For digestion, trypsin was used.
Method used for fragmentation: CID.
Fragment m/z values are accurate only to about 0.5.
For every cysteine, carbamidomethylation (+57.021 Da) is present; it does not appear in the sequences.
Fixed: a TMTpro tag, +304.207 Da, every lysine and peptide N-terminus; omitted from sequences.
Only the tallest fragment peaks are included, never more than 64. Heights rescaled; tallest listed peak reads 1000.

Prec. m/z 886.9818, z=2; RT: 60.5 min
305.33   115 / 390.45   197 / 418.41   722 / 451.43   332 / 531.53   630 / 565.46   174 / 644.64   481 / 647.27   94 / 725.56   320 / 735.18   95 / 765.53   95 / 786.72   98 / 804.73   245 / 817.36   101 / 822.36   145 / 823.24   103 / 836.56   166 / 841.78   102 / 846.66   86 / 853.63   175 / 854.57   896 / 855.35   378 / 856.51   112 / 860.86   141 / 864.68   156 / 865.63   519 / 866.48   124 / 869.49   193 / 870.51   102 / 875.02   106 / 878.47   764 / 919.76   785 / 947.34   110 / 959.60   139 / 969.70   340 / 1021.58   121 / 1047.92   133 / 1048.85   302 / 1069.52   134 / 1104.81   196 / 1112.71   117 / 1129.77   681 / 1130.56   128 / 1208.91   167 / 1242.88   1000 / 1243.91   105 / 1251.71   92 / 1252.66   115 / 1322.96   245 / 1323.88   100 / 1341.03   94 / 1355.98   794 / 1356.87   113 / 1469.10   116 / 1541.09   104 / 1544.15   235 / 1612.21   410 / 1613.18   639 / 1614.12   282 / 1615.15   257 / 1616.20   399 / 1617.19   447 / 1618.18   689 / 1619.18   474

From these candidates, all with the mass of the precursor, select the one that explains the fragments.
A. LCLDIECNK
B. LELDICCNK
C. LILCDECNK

(C)
Matches among the b and y ions: 10 for A, 8 for B and 16 for C.

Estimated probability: 0.99
Ion assignments:
| m/z | ion |
|---|---|
| 390.45 | a1 |
| 418.41 | b1 |
| 451.43 | y1 |
| 531.53 | b2 |
| 565.46 | y2 or y6++ |
| 644.64 | b3 |
| 725.56 | y3 |
| 786.72 | b4-H2O |
| 804.73 | b4 |
| 836.56 | y4-H2O |
| 854.57 | y4 |
| 878.47 | precursor-H2O++ |
| 919.76 | b5 |
| 969.70 | y5 |
| 1048.85 | b6 |
| 1112.71 | y6-NH3 |
| 1129.77 | y6 |
| 1208.91 | b7 |
| 1242.88 | y7 |
| 1243.91 | y7 iso1 |
| 1322.96 | b8 |
| 1323.88 | b8 iso1 |
| 1355.98 | y8 |
| 1356.87 | y8 iso1 |